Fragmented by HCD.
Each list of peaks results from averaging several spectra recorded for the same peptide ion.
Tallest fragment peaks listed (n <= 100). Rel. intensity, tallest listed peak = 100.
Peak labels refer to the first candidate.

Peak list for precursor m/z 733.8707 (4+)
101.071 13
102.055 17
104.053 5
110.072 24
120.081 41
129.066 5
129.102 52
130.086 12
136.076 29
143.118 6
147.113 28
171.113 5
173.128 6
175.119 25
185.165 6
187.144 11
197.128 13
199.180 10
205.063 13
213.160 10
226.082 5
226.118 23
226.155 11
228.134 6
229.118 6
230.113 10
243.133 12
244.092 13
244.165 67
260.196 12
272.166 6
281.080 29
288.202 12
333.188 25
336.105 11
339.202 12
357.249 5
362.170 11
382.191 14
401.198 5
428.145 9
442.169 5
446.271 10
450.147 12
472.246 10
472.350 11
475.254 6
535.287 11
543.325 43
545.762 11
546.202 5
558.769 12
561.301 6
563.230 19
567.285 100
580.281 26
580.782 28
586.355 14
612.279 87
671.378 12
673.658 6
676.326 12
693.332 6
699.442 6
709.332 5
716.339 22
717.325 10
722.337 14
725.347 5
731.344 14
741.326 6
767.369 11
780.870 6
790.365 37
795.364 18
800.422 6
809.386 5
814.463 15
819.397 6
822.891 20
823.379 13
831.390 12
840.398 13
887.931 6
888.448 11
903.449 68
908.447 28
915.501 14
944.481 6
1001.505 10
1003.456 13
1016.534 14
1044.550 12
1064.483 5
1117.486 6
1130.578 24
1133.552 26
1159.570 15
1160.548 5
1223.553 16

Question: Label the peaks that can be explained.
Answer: 101.071 = imm(Q), 102.055 = imm(E), 104.053 = imm(M), 110.072 = imm(H), 129.102 = y1-18, 130.086 = y1-17, 136.076 = imm(Y), 147.113 = y1, 226.155 = y2-18, 244.165 = y2, 339.202 = int QIP, 357.249 = y3, 362.170 = b6-18(2+), 382.191 = b3, 586.355 = y5, 699.442 = y6, 722.337 = b13-18(2+), 731.344 = b13(2+), 741.326 = b6, 780.870 = b14(2+), 814.463 = y7, 822.891 = b15-17(2+), 831.390 = b15(2+), 840.398 = b7, 887.931 = b16(2+), 915.501 = y8, 1003.456 = b8, 1044.550 = y9, 1117.486 = b20(2+)

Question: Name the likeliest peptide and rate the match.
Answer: MLHEETVYKGGDTVTLNETDLTQIPK
Certainty: firm

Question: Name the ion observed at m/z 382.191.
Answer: That's b3 at m/z 382.191, in other words the first 3 residues (MLH), charge 1+.